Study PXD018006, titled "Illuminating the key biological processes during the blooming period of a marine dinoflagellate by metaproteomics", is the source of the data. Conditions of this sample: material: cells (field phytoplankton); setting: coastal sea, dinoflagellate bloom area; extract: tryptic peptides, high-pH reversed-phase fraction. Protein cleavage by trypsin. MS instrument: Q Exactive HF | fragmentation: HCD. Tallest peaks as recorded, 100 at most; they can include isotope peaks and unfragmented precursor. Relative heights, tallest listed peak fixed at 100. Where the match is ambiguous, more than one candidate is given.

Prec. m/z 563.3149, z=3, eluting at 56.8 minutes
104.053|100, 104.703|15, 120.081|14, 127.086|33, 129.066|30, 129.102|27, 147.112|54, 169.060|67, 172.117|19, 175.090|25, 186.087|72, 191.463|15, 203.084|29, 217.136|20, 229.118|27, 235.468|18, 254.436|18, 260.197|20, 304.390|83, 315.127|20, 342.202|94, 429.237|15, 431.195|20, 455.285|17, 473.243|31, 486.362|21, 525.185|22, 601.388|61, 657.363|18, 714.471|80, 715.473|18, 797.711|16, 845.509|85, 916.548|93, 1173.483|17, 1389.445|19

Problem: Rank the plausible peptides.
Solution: GQESTGVIAMIDLLIK, probability 99%

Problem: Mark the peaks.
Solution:
- 104.053: immonium M
- 129.102: y1-H2O
- 147.112: y1
- 169.060: b2-NH3
- 175.090: int(AM-CO)
- 186.087: b2
- 203.084: int(AM)
- 229.118: int(ID)
- 260.197: y2
- 315.127: b3
- 342.202: int(IDL)
- 431.195: int(AMID)
- 455.285: int(IDLL)
- 473.243: int(MIDL)
- 486.362: y4
- 601.388: y5
- 714.471: y6
- 715.473: y6 13C
- 845.509: y7
- 916.548: y8

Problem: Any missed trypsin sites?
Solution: No, none.

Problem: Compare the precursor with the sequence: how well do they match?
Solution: theoretical_mz=563.3148; error=+0.2 ppm.

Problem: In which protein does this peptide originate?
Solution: Uncharacterized protein (PCOR1329_LOCUS66433, A0ABN9WDR3, Prorocentrum cordatum), residues 601 to 616.